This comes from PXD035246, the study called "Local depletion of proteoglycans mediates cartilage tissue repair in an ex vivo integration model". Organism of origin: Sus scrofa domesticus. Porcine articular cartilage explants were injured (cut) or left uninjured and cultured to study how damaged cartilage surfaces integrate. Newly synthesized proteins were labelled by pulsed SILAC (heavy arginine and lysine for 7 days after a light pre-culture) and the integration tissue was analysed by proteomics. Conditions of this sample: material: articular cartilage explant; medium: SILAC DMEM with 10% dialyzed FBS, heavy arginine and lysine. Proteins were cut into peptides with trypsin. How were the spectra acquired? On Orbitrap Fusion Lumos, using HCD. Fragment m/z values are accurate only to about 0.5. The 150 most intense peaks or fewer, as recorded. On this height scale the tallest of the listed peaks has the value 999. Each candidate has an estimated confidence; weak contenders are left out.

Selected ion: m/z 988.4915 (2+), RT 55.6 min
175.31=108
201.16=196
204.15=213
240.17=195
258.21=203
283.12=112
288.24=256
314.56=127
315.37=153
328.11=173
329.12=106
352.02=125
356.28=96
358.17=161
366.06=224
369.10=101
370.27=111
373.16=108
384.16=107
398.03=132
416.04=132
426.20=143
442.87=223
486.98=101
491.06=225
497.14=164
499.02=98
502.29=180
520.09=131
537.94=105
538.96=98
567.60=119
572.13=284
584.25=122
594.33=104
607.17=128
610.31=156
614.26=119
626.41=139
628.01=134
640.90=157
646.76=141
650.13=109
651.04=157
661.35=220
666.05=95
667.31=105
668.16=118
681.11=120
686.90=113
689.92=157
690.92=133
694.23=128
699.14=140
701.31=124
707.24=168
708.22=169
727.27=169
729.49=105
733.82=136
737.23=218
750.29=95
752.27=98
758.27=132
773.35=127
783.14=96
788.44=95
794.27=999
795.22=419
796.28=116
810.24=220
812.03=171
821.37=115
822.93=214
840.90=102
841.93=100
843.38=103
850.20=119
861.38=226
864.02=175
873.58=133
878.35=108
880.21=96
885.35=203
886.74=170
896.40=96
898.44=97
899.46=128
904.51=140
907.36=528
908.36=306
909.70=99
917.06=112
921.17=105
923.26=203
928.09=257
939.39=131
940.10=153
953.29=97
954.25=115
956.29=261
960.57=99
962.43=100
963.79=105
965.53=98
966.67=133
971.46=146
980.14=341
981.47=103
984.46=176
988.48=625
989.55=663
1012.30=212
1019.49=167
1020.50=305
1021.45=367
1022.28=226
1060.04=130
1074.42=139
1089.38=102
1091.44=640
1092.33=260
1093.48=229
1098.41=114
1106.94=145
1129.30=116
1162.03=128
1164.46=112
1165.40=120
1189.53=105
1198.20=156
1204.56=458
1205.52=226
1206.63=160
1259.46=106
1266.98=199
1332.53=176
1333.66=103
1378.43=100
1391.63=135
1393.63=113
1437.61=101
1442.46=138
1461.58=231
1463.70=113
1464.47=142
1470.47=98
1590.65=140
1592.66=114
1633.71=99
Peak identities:
y7: 794.27
y10: 1091.44
y8: 907.36
y11: 1204.56
y7 13C: 795.22
y8 13C: 908.36
y9: 1020.50
y10 13C: 1092.33
y2: 288.24
y13: 1461.58
y11 13C: 1205.52
b9: 885.35
b3-H2O: 240.17
y6: 707.24
b6-H2O: 497.14
a5: 358.17
y14: 1590.65
y10-NH3: 1074.42
b10-NH3: 939.39
Rank 1: GSLGAEEQLALISGC(cam)SDLR - 99%
Calculated mass: 1974.9681 Da; Precursor mass error: +0.2 ppm; Share of listed intensity explained: 23%; Bonds covered: 9 of 18; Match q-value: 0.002; Precursor neutral mass: 1974.968 Da; Stretches of unproven order: G1-A5, E7-Q8, G14-D17, L18-R19